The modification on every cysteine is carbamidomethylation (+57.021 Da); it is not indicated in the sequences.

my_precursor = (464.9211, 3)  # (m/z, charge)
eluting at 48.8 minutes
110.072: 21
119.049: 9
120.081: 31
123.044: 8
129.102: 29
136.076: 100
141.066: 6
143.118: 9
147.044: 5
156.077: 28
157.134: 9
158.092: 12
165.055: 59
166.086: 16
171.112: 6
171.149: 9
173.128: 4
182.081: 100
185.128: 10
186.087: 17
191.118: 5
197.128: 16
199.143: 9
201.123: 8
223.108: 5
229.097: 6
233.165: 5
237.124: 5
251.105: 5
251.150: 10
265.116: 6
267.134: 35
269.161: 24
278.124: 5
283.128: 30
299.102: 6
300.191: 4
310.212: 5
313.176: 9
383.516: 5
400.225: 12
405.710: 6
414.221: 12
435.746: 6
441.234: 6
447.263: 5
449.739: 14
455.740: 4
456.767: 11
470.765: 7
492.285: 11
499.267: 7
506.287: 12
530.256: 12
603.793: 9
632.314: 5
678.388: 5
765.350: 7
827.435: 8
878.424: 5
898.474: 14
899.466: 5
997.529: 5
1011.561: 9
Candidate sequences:
1. KDGKNNVAIAVTY (highly likely, 90%)
Modifications: none; Monoisotopic mass: 1391.7409 Da; Precursor mass error: +0.4 ppm; Explained intensity: 33%; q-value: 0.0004; Taxon: Homo sapiens; Measured neutral mass: 1391.741 Da
Ion assignments:
110.072: 21 unknown
119.049: 9 unknown
120.081: 31 unknown
123.044: 8 unknown
129.102: 29 unknown
136.076: 100 imm Y
141.066: 6 unknown
143.118: 9 unknown
147.044: 5 unknown
156.077: 28 unknown
157.134: 9 unknown
158.092: 12 unknown
165.055: 59 unknown
166.086: 16 unknown
171.112: 6 unknown
171.149: 9 unknown
173.128: 4 unknown
182.081: 100 y1+
185.128: 10 unknown
186.087: 17 unknown
191.118: 5 unknown
197.128: 16 unknown
199.143: 9 unknown
201.123: 8 unknown
223.108: 5 unknown
229.097: 6 unknown
233.165: 5 unknown
237.124: 5 unknown
251.105: 5 unknown
251.150: 10 unknown
265.116: 6 y2-H2O+
267.134: 35 unknown
269.161: 24 unknown
278.124: 5 unknown
283.128: 30 y2+
299.102: 6 unknown
300.191: 4 unknown
310.212: 5 unknown
313.176: 9 unknown
383.516: 5 unknown
400.225: 12 unknown
405.710: 6 b8-NH3++
414.221: 12 b8++
435.746: 6 unknown
441.234: 6 unknown
447.263: 5 unknown
449.739: 14 unknown
455.740: 4 unknown
456.767: 11 unknown
470.765: 7 b9++
492.285: 11 unknown
499.267: 7 unknown
506.287: 12 b10++
530.256: 12 unknown
603.793: 9 unknown
632.314: 5 unknown
678.388: 5 unknown
765.350: 7 unknown
827.435: 8 b8+
878.424: 5 unknown
898.474: 14 unknown
899.466: 5 unknown
997.529: 5 unknown
1011.561: 9 b10+

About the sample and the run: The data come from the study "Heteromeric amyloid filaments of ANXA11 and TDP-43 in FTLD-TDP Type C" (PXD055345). The sample was prepared from Homo sapiens. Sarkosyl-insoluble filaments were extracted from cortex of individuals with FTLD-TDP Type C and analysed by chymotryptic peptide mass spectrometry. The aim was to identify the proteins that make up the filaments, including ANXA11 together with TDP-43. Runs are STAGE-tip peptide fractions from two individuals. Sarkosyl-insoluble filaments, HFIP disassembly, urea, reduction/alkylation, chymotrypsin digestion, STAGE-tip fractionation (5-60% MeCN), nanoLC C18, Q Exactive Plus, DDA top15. Conditions of this sample: material: prefrontal cortex, sarkosyl-insoluble filament extract; clinical group: FTLD-TDP type C; extract: sarkosyl-insoluble, chymotrypsin digest; fraction: 3. Digested with chymotrypsin. How were the spectra acquired? On Q Exactive Plus, using HCD.